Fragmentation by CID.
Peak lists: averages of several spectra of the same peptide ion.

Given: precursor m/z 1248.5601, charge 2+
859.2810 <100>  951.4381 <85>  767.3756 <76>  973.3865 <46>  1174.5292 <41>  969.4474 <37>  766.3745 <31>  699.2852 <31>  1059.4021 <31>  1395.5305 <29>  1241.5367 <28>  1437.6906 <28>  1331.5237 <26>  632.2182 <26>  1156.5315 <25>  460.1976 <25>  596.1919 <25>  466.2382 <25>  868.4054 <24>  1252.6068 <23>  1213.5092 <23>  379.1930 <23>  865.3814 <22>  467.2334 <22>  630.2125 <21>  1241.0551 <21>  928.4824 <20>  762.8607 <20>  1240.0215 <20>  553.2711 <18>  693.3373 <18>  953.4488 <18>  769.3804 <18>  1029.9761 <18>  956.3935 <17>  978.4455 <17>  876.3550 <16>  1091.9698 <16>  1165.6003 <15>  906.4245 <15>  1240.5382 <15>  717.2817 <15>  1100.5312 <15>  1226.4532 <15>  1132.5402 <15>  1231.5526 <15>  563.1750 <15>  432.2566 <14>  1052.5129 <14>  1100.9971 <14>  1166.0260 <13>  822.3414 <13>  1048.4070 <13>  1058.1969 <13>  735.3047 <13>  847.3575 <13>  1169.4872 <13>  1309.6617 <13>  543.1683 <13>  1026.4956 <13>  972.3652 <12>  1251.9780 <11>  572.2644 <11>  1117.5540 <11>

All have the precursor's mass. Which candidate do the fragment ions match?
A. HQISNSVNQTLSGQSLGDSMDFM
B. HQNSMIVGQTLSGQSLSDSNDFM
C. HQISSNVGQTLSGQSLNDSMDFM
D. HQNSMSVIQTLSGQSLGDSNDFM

Option C: HQISSNVGQTLSGQSLNDSMDFM.

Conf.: confident
Matched peaks: 379.1930 b(3); 466.2382 b(4); 543.1683 y(4); 553.2711 b(5); 630.2125 y(5); 762.8607 b(15)²⁺; 766.3745 b(7); 859.2810 y(7); 951.4381 b(9); 972.3652 y(8); 1052.5129 b(10); 1059.4021 y(9); 1091.9698 b(21)-NH3²⁺; 1100.5312 b(21)²⁺; 1165.6003 b(11); 1169.4872 y(10)-H2O; 1226.4532 y(11)-H2O; 1240.0215 precursor-NH3²⁺; 1240.5382 precursor-NH3²⁺ 13C; 1241.0551 precursor-NH3²⁺ 13C2; 1241.5367 precursor-NH3²⁺ 13C3; 1252.6068 b(12); 1309.6617 b(13); 1331.5237 y(12); 1437.6906 b(14)